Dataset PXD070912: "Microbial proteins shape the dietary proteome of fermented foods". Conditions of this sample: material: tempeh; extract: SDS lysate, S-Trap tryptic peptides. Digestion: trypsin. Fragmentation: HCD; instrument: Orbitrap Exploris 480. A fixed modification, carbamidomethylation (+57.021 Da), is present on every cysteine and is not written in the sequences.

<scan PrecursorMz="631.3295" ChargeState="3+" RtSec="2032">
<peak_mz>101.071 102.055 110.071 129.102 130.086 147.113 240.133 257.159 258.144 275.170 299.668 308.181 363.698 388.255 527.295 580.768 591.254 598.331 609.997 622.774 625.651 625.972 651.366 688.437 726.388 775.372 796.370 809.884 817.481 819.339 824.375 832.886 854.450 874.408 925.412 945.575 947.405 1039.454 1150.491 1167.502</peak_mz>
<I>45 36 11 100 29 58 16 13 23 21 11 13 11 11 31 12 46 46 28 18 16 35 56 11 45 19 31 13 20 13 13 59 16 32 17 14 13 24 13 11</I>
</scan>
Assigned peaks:
147.113  y1 +K
688.437  y6
817.481  y7 +E
945.575  y8 +K
651.366  y11²⁺ +PMQ
591.254  b5
819.339  b7 +PM
947.405  b8 +Q
129.102  y1-H2O
130.086  y1-NH3
609.997  precursor-CH4SO³⁺
625.651  precursor-NH3³⁺
101.071  Imm-Q
102.055  Imm-E
Putative IDs:
1) M(+15.99)TARDPMQKELATQKK: high
Mass error: +0.6 ppm; Explained intensity: 46%; Cleavages seen: 6 of 15; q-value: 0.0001; Precursor neutral mass: 1890.967 Da